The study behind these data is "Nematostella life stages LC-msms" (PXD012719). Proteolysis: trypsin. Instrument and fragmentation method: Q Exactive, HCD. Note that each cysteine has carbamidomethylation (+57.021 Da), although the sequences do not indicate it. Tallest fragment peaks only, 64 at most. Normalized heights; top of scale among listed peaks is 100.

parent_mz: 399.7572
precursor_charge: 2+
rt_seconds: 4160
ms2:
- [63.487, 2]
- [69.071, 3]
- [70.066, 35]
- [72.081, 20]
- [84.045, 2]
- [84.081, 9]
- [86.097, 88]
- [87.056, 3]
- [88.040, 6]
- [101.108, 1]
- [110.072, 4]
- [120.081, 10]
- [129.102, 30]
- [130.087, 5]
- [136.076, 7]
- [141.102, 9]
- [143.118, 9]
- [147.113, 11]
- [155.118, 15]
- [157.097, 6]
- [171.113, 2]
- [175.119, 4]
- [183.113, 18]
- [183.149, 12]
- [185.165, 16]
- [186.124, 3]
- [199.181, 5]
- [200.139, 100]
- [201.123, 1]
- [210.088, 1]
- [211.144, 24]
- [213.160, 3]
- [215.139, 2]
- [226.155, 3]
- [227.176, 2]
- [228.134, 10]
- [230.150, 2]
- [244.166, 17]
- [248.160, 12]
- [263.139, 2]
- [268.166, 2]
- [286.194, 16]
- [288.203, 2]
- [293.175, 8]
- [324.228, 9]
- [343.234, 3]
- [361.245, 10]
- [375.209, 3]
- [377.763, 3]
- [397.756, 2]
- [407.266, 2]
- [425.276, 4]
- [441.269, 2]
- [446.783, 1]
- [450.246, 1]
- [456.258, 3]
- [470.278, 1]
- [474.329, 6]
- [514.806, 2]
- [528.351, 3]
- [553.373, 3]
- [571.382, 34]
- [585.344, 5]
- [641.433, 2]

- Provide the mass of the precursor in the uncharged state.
  797.500 Da, obtained as 2 × (m/z − 1.00728).

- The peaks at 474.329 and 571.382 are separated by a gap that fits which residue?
  The gap equals 97.053 and corresponds to proline (P), which has a residue mass of 97.053.

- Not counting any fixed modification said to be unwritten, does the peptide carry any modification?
  No.

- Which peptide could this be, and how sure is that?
  1. NIPLLTK (prob. 0.95)

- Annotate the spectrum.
  - 147.113: y1
- 248.160: y2
- 361.245: y3
- 474.329: y4
- 571.382: y5
- 286.194: y5++
- 228.134: b2
- 129.102: y1-H2O
- 130.087: y1-NH3
- 230.150: y2-H2O
- 343.234: y3-H2O
- 553.373: y5-H2O
- 87.056: a1
- 200.139: a2
- 183.149: internal IP-CO
- 199.181: internal LL-CO
- 211.144: internal IP
- 215.139: internal LT
- 227.176: internal LL
- 324.228: internal IPL
- 425.276: internal PLLT
- 70.066: Imm-P
- 84.081: Imm-K-NH3
- 86.097: Imm-L/I
- 101.108: Imm-K

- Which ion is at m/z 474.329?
  What appears at m/z 474.329 is y4, namely the last 4 residues (LLTK), charge 1+.

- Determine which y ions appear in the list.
  y1, y2, y3, y4 and y5.